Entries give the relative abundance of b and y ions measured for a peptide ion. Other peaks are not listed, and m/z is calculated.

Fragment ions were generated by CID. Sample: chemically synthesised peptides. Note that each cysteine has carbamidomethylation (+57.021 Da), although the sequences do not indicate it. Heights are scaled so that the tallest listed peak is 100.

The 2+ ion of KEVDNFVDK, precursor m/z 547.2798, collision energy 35
258.145 10 b2
262.140 14 y2
293.645 10 b5++
357.213 11 b3
361.208 9 y3
416.714 1 b7++
418.711 3 y7++
472.240 67 b4
483.232 12 y8++
508.277 14 y4
586.283 4 b5
622.320 65 y5
733.352 7 b6
737.346 30 y6
832.420 11 b7
836.415 73 y7
947.447 25 b8
965.457 100 y8

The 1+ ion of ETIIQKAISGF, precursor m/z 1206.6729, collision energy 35
423.224 3 y4
457.266 11 b4
585.324 15 b5
622.356 19 y6
713.419 13 b6
750.414 12 y7
784.456 63 b7
863.499 14 y8
897.540 100 b8
976.583 5 y9
984.572 39 b9
1041.594 63 b10
1077.630 8 y10

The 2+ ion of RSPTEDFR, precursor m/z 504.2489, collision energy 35
175.119 6 y1
244.140 6 b2
286.145 2 b5++
322.187 100 y2
334.156 1 y5++
341.193 4 b3
382.682 3 y6++
417.193 5 b7++
426.198 15 y7++
437.214 4 y3
442.241 4 b4
566.257 4 y4
571.283 5 b5
667.305 1 y5
686.310 98 b6
764.357 7 y6
833.379 4 b7
851.389 2 y7

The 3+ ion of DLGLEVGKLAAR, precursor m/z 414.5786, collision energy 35
229.118 12 b2
246.156 2 y2
317.193 2 y3
357.735 1 y7++
422.256 3 y8++
478.798 5 y9++
507.309 100 y10++

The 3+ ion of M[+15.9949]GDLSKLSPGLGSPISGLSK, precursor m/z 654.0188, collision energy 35
205.064 5 b2
234.145 4 y2
320.091 9 b3
351.213 23 y7++
394.729 10 y8++
404.250 3 y4
423.240 2 y9++
424.713 7 b8++
433.175 7 b4
473.239 5 b9++
479.782 2 y10++
491.282 9 y5
501.750 9 b10++
508.293 2 y11++
520.207 6 b5
556.819 88 y12++
558.292 100 b11++
586.803 35 b12++
600.335 10 y13++
604.366 5 y6
630.319 77 b13++
648.302 17 b6
701.419 84 y7
720.925 8 y15++
735.387 7 b15++
761.386 8 b7
764.441 18 y16++
778.903 4 b16++
788.451 33 y8
807.414 4 b17++
820.983 21 y17++
845.473 86 y9
848.418 67 b8
863.956 11 b18++
907.007 3 y19++
907.472 6 b19++
958.557 5 y10
1002.492 10 b10
1015.578 6 y11
1112.631 5 y12
1115.577 4 b11
1172.598 2 b12
1259.630 6 b13

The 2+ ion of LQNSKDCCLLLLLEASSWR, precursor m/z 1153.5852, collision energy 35
356.193 2 b3
361.198 3 y2
443.225 6 b4
448.230 9 y3
535.262 16 y4
560.250 2 b9++
571.320 3 b5
606.299 37 y5
616.792 2 b10++
650.885 6 y11++
686.347 16 b6
729.876 1 b12++
730.900 3 y12++
735.342 55 y6
810.915 1 y13++
846.377 7 b7
848.426 94 y7
868.429 4 y14++
886.458 2 b15++
929.974 1 b16++
932.476 14 y15++
961.510 100 y8
973.490 2 b17++
975.992 14 y16++
1006.408 16 b8
1033.014 42 y17++
1074.594 96 y9
1097.043 7 y18++
1119.492 15 b9
1187.678 44 y10
1232.576 32 b10
1300.762 22 y11
1345.660 37 b11
1458.744 45 b12
1460.793 22 y12
1571.828 31 b13
1620.824 63 y13
1700.871 32 b14
1735.851 66 y14
1771.908 8 b15
1858.940 6 b16
1863.946 11 y15
1945.972 3 b17
1950.978 7 y16